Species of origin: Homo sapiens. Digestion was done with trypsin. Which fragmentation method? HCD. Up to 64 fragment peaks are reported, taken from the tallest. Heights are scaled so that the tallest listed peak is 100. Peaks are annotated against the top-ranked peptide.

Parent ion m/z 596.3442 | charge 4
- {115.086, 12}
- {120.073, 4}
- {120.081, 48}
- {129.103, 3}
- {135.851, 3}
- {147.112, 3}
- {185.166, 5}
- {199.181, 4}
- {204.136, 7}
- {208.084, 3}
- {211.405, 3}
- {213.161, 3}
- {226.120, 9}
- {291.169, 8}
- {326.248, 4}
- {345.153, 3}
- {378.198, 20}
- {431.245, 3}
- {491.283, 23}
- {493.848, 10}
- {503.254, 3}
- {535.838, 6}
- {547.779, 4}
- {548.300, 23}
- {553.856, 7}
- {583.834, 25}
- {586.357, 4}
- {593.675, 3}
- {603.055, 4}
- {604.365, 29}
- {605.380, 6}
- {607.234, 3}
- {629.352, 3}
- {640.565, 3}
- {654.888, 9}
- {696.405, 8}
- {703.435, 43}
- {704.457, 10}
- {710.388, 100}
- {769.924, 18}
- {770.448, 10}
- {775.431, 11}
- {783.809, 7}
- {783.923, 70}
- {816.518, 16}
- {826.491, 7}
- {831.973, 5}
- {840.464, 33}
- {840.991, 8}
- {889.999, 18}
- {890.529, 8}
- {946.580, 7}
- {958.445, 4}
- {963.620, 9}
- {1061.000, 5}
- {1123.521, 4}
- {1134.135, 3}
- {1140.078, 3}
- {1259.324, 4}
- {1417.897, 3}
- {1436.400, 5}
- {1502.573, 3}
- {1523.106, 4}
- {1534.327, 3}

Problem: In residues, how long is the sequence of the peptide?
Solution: Length: 22 residues.

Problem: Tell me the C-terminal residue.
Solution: K, lysine.

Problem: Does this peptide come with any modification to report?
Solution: No.

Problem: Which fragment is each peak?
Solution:
147.112  y1+
204.136  y2+
291.169  y3+
378.198  y4+
491.283  y5+
604.365  y6+
703.435  y7+
816.518  y8+
548.300  b10++
431.245  b12+++
710.388  b13++
783.923  b14++
840.464  b15++
889.999  b16++
129.103  y1-H2O+
586.357  y6-H2O+
185.166  internal LV-CO
213.161  internal LV
226.120  internal PQ
120.081  Imm-F

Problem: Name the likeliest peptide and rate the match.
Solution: RPLGSRIEEGVPQFLVLISSGK
Certainty: high
Other candidates: none

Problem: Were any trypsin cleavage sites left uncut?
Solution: 1: after R6.

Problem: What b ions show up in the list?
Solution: b10, b12, b13, b14, b15 and b16.

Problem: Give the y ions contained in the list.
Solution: y1, y2, y3, y4, y5, y6, y7 and y8.